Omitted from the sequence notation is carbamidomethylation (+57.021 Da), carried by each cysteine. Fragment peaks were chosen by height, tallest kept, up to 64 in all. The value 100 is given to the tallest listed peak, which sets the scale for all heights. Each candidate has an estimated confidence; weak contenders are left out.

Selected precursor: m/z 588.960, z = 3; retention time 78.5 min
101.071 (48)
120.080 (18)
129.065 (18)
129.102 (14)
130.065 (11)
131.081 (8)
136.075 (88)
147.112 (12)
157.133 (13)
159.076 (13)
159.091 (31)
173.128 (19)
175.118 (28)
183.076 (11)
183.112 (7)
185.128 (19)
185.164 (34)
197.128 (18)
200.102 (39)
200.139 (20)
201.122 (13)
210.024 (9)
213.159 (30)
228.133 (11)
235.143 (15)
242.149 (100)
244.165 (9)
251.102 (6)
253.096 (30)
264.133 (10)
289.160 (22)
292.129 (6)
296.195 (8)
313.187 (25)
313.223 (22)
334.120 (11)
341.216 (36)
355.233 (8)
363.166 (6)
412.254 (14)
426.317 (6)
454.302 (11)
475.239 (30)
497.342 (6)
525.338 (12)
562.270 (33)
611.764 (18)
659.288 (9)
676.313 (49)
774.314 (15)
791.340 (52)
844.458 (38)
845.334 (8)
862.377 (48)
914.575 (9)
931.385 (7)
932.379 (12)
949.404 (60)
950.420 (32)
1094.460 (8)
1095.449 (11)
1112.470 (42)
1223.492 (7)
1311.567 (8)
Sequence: GALVLAQYSADNSWNR
Probability: 0.99
Mods: none
Molecular formula: C77H117N23O25
Monoisotopic mass: 1763.8591 Da
Matched intensity: 75%
Cleavages seen: 14 of 15
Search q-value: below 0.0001
From protein: Ribonuclease (AXG93_1027s1120, A0A176W327)
Location: 790-805
Protein's organism: Marchantia polymorpha
Observed mass: 1763.858 Da
Order not shown by the fragments: G1-A2
Ion assignments: 175.118 = y(1), 289.160 = y(2), 475.239 = y(3), 562.270 = y(4), 676.313 = y(5), 791.340 = y(6), 862.377 = y(7), 949.404 = y(8), 1112.470 = y(9), 1311.567 = y(11), 129.065 = b(2), 242.149 = b(3), 341.216 = b(4), 454.302 = b(5), 525.338 = b(6), 659.288 = y(5)-NH3, 774.314 = y(6)-NH3, 932.379 = y(8)-NH3, 1094.460 = y(9)-H2O, 1095.449 = y(9)-NH3, 1223.492 = y(10)-NH3, 611.764 = y(10)-H2O++, 101.071 = a(2), 313.223 = a(4), 497.342 = a(6), 131.081 = int(SA-CO), 157.133 = int(AL-CO), 159.076 = int(SA), 185.128 = int(AL), 185.164 = int(LV-CO), 200.102 = int(AQ), 213.159 = int(LV), 251.102 = int(YS), 264.133 = int(QY-CO), 292.129 = int(QY), 313.187 = int(LAQ), 363.166 = int(AQY), 412.254 = int(VLAQ), 136.075 = immonium Y, 159.091 = immonium W

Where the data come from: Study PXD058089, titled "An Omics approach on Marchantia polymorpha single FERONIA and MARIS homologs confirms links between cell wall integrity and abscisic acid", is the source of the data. In terms of species, the sample is from Marchantia polymorpha. Recorded for this sample: run type: fraction series; material: thallus with rhizoids; pooled conditions: Tak-1, Tak-2, Mpfer-1, Mpmri-1; extract: strong cation exchange fractionation; fraction: SCX fraction 8. Protein digestion was performed with trypsin. These are HCD spectra acquired on Q Exactive Plus.